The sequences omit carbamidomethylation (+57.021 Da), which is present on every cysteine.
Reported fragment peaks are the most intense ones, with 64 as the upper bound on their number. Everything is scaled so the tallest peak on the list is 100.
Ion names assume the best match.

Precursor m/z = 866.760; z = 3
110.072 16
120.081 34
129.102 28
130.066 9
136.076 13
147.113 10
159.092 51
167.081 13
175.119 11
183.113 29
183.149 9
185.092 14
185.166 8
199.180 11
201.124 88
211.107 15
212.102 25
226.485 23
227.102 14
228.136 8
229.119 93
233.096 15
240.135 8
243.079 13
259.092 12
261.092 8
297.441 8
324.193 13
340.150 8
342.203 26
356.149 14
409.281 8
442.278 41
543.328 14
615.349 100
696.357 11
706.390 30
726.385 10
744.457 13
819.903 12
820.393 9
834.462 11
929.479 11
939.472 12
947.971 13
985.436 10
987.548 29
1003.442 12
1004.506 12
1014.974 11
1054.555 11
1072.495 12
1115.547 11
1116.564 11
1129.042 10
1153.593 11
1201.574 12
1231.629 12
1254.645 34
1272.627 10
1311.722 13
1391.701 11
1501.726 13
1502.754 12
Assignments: 147.113 = y1+ +K | 615.349 = y6+ | 929.479 = y8+ +WQ | 1115.547 = y10+ +GE | 1501.726 = y14+ | 819.903 = y15++ +H | 1014.974 = y18++ +GWF | 1072.495 = y19++ +D | 1129.042 = y20++ +I | 229.119 = b2+ +EV | 342.203 = b3+ +L | 129.102 = y1-H2O+ | 726.385 = y7-NH3+ | 211.107 = b2-H2O+ | 324.193 = b3-H2O+ | 201.124 = a2+ | 212.102 = internal PN | 110.072 = immonium H | 120.081 = immonium F | 159.092 = immonium W
Best hit: EVLIDGWFHTGDIGEWQPNGSLK [fairly confident]
Theoretical neutral mass: 2597.2551 Da
Intensity explained: 49%
Bonds covered: 10 of 22
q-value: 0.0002
Protein: Long-chain-fatty-acid--CoA ligase (A0A3Q7IF77)
Measured neutral mass: 2597.258 Da

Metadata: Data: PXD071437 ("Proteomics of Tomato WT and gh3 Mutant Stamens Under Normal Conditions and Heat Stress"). Derived from Solanum lycopersicum. The sample: strain: Micro-Tom; material: stamens from 10 mm floral buds. The proteins underwent trypsin digestion. What were the spectra measured on? Q Exactive.